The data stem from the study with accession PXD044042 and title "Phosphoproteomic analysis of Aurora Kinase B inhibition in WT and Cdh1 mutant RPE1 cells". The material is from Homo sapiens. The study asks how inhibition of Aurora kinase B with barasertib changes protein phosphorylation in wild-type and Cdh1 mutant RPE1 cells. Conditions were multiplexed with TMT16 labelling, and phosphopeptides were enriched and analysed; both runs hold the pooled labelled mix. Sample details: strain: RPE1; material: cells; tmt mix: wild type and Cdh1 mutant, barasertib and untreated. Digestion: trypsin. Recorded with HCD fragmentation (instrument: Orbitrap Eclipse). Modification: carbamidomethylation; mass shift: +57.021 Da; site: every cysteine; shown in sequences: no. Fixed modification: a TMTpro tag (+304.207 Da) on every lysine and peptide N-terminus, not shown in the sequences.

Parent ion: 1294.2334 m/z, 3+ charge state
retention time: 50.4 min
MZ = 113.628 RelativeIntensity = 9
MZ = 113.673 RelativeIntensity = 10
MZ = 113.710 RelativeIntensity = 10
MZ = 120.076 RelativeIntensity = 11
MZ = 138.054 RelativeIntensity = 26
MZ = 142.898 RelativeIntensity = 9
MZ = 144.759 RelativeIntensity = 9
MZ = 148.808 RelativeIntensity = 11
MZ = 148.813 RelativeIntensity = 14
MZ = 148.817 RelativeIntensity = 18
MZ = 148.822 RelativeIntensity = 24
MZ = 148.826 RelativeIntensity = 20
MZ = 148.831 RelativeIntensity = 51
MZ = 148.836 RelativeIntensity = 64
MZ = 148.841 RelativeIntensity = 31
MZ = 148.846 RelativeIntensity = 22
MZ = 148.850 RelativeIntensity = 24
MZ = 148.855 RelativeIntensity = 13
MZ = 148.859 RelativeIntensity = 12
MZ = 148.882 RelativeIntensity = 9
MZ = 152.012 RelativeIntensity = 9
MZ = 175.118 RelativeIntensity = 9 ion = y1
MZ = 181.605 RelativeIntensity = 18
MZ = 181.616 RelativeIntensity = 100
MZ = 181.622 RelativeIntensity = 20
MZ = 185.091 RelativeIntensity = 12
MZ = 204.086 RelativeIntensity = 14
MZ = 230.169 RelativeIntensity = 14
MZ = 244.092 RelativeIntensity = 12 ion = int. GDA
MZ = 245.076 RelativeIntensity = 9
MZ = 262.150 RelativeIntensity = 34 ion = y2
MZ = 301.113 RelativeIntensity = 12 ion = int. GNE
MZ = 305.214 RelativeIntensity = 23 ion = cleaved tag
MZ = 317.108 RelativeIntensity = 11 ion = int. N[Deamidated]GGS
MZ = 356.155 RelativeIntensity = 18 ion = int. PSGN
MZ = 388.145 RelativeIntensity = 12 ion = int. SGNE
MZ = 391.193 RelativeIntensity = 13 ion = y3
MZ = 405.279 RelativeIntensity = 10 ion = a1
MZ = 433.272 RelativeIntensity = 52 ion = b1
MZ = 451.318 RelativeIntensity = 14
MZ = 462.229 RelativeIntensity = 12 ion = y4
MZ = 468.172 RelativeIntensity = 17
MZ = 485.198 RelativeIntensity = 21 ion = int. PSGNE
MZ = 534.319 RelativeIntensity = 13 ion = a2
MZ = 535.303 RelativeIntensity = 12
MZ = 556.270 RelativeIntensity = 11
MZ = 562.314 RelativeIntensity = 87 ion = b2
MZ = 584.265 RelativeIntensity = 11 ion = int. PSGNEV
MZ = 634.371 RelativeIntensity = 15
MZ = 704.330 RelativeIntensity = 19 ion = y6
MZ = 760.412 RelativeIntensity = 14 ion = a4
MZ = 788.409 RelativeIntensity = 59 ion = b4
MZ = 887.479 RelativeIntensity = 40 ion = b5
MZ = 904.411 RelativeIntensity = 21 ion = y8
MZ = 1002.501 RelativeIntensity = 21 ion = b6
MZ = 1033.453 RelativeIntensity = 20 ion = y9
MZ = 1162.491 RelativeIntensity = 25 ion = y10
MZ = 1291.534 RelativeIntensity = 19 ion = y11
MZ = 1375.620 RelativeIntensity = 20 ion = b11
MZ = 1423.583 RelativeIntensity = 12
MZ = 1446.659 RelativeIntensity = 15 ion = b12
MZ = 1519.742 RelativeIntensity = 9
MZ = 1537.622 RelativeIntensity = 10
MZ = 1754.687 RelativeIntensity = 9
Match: QEPEVN[Deamidated]GGSGDAVPSGNEVSENMEEEAENQAESR
Conf.: high
Formula: C148[13C]7H243N43[15N]2O69S | Calculated mass: 3879.6785 Da | Precursor mass error: -0.0 ppm | Explained intensity: 47% | Bonds covered: 16 of 33 | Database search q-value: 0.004 | Organism: Homo sapiens | Order taken from the database: P3-E4, G7-D11, V13-M23, A27-E28, N29-Q30